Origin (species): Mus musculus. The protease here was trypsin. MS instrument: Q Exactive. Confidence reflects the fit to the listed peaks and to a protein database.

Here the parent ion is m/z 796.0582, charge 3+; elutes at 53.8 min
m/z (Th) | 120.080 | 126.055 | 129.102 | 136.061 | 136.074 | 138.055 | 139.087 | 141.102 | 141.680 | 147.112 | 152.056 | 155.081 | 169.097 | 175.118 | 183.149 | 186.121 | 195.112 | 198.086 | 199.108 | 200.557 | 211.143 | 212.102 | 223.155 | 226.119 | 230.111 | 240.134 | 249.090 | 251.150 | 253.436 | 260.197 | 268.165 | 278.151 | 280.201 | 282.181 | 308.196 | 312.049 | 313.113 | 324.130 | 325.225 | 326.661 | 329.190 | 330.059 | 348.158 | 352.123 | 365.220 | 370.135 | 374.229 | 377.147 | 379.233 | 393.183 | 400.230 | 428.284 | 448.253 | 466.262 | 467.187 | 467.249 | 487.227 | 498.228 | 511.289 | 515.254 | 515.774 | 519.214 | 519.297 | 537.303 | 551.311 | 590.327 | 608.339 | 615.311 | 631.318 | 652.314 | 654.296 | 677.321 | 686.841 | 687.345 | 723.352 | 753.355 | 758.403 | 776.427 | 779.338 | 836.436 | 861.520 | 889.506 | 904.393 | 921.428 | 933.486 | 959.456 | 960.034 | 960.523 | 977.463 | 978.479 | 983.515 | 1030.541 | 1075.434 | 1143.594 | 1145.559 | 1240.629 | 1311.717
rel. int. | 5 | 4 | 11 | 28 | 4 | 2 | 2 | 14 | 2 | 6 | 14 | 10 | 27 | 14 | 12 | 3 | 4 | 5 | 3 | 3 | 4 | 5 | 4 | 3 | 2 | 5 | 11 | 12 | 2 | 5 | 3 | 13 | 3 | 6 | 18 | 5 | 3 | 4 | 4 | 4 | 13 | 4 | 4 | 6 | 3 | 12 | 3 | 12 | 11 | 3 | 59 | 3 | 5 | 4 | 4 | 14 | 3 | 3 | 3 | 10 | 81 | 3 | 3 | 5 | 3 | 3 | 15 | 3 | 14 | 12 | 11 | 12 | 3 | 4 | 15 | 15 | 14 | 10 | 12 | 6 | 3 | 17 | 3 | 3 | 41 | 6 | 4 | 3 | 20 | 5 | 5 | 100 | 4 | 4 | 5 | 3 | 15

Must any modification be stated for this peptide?
Yes. Mods: phosphorylation on T5.

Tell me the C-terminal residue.
Residue: arginine (R).

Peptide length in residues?
It has 25 residues.

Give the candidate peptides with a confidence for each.
GDGGT(ph)PPIGTAAPALPPLAHDAPGR, near certain, 98%

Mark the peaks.
internal-AP-CO (141.102), internal-PG (155.081), internal-AP (169.097), y1 (175.118), internal-PI-CO (183.149), internal-PP (195.112), internal-PI (211.143), internal-GTA-H2O (212.102), internal-APG (226.119), internal-GTA (230.111), internal-AAP (240.134), internal-PIG (268.165), internal-PAL (282.181), internal-PPI (308.196), internal-AHD (324.130), y6++ (326.661), y3 (329.190), internal-PPIG (365.220), b5-H3PO4 (370.135), internal-PALP (379.233), y4 (400.230), internal-PPIGT (466.262), b6-H3PO4 (467.187), y9++ (467.249), y5-NH3 (498.228), internal-PIGTAA (511.289), y5 (515.254), y10++ (515.774), internal-PPIGTA (537.303), internal-PPLAHD (631.318), y6 (652.314), b8-H3PO4 (677.321), y7 (723.352), y8 (836.436), y9 (933.486), y20++ (960.034), b12-H3PO4 (977.463), y10 (1030.541), b12 (1075.434), b14-H3PO4 (1145.559), y13 (1311.717)